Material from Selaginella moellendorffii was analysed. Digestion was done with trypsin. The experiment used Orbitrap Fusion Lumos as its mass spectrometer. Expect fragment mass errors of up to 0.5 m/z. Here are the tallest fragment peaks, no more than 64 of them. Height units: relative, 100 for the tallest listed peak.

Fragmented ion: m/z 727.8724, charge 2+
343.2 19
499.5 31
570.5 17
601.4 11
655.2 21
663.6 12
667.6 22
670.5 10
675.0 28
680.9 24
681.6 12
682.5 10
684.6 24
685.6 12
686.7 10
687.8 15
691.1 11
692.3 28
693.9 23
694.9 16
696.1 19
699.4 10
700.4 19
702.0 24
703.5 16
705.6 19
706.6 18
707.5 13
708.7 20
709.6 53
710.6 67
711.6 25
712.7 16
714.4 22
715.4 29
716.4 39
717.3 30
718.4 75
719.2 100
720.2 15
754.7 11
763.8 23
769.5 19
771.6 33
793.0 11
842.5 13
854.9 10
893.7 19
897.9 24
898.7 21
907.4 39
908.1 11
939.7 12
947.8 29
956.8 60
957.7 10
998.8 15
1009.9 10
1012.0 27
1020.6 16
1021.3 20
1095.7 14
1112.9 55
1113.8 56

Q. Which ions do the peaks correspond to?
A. 499.5 (y4), 570.5 (y5), 667.6 (b7-NH3 or y6-NH3), 684.6 (y6), 685.6 (y6 M+1), 719.2 (prec-H2O(2+)), 771.6 (y7), 998.8 (y9), 1095.7 (b11-NH3 or y10-H2O), 1112.9 (b11), 1113.8 (y10)

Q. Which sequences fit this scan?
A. GNAVDNLSNARPVQ
Estimated confidence: confident, 98%